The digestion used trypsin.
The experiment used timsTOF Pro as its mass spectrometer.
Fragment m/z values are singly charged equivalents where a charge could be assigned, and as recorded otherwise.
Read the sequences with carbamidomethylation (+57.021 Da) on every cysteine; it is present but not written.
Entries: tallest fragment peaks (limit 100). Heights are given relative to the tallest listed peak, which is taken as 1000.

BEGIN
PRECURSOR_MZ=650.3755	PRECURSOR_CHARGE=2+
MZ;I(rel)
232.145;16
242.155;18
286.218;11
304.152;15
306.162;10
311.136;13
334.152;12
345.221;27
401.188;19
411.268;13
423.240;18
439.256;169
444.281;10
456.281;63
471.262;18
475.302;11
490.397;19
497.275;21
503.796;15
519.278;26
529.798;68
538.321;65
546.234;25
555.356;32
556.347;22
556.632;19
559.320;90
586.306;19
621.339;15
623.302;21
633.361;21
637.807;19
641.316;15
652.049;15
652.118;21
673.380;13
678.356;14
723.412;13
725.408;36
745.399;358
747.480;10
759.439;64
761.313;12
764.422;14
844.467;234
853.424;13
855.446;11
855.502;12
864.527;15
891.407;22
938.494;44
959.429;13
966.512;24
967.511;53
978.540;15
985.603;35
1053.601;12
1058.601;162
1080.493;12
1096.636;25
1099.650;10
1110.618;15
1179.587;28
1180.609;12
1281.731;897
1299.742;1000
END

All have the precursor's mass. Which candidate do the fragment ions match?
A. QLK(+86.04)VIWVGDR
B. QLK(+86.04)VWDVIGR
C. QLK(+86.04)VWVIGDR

Chosen: B (QLK(+86.04)VWDVIGR). The b and y ions that match come to 6 for A, 9 for B and 7 for C.

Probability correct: 0.90
Labelled peaks:
1299.742 precursor
745.399 y(6)
844.467 y(7)
439.256 b(3)-NH3
1058.601 y(8)
559.320 y(5)
529.798 y(8)²⁺
538.321 b(4)-NH3
456.281 b(3)
938.494 b(7)-NH3
555.356 b(4)
345.221 y(3)
232.145 y(2)
723.412 b(5)-H2O